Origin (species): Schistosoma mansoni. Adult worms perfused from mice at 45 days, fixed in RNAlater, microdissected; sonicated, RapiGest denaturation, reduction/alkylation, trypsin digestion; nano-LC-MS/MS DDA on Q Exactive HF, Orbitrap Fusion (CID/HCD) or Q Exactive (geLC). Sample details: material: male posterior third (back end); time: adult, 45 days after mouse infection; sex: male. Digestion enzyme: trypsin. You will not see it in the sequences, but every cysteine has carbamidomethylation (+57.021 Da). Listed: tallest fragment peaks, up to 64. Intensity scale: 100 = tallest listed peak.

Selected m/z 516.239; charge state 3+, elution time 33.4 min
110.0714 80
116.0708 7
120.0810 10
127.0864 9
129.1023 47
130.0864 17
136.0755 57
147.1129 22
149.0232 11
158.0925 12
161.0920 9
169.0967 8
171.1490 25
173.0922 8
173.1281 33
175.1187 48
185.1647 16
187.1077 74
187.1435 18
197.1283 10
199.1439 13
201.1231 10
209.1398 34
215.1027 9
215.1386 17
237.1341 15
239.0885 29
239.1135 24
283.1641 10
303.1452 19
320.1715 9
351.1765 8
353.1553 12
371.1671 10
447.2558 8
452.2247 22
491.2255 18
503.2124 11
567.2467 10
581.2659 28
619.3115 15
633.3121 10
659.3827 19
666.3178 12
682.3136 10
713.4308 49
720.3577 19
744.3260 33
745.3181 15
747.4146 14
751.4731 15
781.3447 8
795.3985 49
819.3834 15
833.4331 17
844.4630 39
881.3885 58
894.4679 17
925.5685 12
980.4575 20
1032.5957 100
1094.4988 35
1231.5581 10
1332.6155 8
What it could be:
  DVTHNVHYENYR	99%
Mods: none
Formula: C67H95N21O22
Share of listed intensity explained: 38%
Protein's organism: Schistosoma mansoni
Order not fixed by the main ion series: D1-V2, N10-Y11
Fragment matches:
| m/z | ion |
|---|---|
| 110.0714 | Imm-H |
| 187.1077 | a2+ |
| 881.3885 | y6+ |
| 136.0755 | Imm-Y |
| 175.1187 | y1+ |
| 1094.4988 | y8+ |
| 744.3260 | y5+ |
| 581.2659 | y4+ |
| 452.2247 | y3+ |
| 980.4575 | y7+ |
| 353.1553 | int(THN) |
| 666.3178 | b6+ |
| 158.0925 | y1-NH3+ |
| 1231.5581 | y9+ |
| 567.2467 | b5+ |
| 215.1027 | b2+ |
| 320.1715 | y2-H2O+ |
| 351.1765 | int(HNV) |
| 1332.6155 | y10+ |